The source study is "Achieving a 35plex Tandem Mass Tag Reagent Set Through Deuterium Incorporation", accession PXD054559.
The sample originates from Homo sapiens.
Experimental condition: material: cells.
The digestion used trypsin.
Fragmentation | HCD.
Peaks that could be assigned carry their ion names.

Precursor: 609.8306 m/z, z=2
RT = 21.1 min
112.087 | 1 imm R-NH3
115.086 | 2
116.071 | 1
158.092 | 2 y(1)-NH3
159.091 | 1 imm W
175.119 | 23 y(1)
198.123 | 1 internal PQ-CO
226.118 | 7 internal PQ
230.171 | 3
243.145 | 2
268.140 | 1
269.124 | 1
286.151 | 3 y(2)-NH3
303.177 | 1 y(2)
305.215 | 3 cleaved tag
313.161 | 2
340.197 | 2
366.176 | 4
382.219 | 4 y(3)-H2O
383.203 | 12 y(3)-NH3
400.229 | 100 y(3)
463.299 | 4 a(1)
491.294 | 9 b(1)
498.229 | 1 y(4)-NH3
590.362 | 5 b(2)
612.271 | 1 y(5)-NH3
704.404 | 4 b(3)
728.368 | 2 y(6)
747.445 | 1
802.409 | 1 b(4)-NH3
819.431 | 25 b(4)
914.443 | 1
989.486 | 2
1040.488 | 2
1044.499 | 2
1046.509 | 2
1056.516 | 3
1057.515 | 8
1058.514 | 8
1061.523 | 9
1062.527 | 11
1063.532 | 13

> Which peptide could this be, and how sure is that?
[TMTpro]-WVNDPQR - 99%

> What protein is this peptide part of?
Golgi phosphoprotein 3-like (GOLPH3L, Q9H4A5), residues 211 to 217.